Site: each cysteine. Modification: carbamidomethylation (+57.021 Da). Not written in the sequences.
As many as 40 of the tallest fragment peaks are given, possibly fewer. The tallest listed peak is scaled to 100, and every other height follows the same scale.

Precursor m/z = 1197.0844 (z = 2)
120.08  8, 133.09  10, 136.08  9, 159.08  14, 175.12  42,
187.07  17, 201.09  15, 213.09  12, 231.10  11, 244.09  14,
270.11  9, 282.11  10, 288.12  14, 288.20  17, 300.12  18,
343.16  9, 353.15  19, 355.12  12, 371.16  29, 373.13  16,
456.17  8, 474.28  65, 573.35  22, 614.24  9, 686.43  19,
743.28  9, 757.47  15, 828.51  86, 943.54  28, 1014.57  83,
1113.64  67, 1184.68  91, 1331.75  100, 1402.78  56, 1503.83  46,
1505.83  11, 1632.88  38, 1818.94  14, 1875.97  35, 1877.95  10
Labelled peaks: 175.12 y1; 288.20 y2; 474.28 y3; 573.35 y4; 686.43 y5; 757.47 y6; 828.51 y7; 943.54 y8; 1014.57 y9; 1113.64 y10; 1184.68 y11; 1331.75 y12; 1402.78 y13; 1503.83 y14; 1632.88 y15; 1818.94 y17; 1875.97 y18; 231.10 b2; 213.09 b2-H2O; 300.12 b3-H2O; 371.16 b4-H2O; 614.24 b7-H2O; 743.28 b8-H2O; 159.08 int SA; 187.07 int EG; 201.09 int AE; 244.09 int EGG; 270.11 int SAE-H2O; 288.12 int SAE; 373.13 int EGGE; 120.08 F immonium
Call: ETSAEGGEETAFAVADAALVWLR, very strong, 99%
Modified residues: none; Molecular formula: C105H161N27O37; Matched intensity: 91%; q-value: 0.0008; Residues the ladder does not order: E1-T2, S3-E5, G7-E8

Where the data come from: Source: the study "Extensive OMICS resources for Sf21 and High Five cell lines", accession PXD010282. Species listed for the study: Spodoptera frugiperda and Trichoplusia ni. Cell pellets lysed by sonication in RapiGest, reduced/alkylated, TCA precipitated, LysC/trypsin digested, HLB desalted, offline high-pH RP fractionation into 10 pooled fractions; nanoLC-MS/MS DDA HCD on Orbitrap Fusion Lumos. Conditions of this sample: strain: Sf21; material: cells; extract: tryptic peptides, high pH reversed-phase prefractionated; method: MaxQuant Andromeda peak list, HCD FTMS. Digested with trypsin. The peak lists were processed by MaxQuant, which moves fragments of known charge to their 1+ m/z.